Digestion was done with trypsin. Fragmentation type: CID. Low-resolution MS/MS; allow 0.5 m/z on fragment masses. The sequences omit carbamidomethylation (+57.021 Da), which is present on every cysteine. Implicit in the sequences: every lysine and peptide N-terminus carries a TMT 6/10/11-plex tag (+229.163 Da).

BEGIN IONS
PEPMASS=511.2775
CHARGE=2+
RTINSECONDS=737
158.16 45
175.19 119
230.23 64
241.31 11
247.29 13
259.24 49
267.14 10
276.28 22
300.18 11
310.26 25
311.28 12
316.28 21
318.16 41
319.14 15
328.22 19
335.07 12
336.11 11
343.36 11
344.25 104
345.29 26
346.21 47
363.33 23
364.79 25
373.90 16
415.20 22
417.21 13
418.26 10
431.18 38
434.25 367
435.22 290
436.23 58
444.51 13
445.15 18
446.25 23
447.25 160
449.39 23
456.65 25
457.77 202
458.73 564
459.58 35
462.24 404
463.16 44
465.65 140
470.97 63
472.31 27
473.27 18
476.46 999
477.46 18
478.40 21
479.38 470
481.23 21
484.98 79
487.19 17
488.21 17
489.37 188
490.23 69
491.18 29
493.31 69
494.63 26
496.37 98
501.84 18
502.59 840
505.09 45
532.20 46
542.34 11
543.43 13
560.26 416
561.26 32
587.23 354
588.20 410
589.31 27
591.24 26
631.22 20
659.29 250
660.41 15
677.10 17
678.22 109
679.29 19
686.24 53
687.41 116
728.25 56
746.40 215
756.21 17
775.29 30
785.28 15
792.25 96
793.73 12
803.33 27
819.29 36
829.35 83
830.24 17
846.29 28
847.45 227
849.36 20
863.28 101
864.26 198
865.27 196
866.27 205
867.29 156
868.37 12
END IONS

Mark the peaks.
175.19: y1
276.28: y2
363.33: y3
462.24: y4
591.24: y5
678.22: y6
344.25: b1
431.18: b2
560.26: b3
659.29: b4
746.40: b5
847.45: b6
158.16: y1-NH3
346.21: y3-NH3
829.35: b6-H2O
316.28: a1
532.20: a3
502.59: precursor-H2O(2+)
463.16: y4 isotope
561.26: b3 isotope
679.29: y6 isotope
830.24: b6-H2O isotope

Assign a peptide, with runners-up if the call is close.
NSEVSTR
Certainty: firm, 99%
Close rivals: n/a

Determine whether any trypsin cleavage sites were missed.
The peptide contains none.